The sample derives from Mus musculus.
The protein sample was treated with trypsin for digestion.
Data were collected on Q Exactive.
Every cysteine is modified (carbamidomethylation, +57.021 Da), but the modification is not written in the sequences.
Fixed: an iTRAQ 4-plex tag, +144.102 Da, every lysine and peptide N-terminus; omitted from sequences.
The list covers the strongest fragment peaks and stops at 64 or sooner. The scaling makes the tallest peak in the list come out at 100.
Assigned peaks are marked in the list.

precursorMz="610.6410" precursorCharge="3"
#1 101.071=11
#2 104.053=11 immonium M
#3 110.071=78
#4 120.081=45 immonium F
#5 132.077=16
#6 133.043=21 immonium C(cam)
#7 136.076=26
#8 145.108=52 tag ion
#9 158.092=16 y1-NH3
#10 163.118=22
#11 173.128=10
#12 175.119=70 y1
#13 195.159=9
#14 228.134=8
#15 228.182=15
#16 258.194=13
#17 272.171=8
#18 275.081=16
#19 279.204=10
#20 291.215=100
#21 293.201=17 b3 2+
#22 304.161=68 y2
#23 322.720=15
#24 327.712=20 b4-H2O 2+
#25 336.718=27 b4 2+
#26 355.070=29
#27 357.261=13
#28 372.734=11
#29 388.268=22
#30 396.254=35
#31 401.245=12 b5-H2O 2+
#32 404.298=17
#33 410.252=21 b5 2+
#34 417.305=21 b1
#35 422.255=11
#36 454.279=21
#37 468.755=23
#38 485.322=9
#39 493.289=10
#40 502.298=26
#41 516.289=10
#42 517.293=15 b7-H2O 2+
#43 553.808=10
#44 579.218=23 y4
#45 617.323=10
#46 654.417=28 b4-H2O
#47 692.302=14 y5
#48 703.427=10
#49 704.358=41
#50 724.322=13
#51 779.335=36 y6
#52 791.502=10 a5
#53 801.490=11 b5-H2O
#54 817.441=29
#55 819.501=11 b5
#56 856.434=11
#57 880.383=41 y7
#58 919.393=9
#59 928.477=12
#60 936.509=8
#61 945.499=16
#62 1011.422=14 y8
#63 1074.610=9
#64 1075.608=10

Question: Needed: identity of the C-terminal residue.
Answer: R, that is, arginine.

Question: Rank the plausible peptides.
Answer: KPASFMTSICDER, high